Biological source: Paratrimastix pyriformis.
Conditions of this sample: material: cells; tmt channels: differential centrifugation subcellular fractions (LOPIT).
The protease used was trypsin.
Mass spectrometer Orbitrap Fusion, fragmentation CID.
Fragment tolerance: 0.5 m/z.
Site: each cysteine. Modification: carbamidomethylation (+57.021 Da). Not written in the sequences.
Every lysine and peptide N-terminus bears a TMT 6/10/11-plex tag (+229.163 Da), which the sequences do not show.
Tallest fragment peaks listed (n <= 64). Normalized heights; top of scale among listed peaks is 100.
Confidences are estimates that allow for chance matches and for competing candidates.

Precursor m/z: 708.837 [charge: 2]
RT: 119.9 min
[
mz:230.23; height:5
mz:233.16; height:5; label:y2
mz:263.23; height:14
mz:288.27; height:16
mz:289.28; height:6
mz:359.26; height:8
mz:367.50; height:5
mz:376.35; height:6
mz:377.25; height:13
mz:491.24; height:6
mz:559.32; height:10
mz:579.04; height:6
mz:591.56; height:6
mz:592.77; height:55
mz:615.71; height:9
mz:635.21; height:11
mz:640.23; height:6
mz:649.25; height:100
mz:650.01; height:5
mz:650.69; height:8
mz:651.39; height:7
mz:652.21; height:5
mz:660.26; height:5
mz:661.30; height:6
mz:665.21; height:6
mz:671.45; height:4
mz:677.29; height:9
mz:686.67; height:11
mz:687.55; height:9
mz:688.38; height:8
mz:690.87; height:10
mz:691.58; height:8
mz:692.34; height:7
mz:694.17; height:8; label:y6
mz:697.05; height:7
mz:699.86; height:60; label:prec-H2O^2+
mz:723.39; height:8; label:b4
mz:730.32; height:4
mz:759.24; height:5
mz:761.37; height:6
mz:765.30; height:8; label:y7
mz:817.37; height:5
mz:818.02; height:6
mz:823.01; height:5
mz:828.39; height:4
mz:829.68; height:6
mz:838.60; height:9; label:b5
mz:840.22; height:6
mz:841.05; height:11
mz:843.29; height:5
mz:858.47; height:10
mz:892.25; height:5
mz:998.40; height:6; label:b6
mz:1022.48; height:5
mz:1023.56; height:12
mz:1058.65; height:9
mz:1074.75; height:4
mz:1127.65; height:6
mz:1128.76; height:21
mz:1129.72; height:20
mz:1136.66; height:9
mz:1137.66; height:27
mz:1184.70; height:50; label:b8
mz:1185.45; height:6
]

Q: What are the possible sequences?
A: {"QFFADCGEIT": "90%", "FQFADCGEIT": "5%"}
These differ by one swap of neighbours.

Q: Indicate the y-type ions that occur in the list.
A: y2, y6 and y7.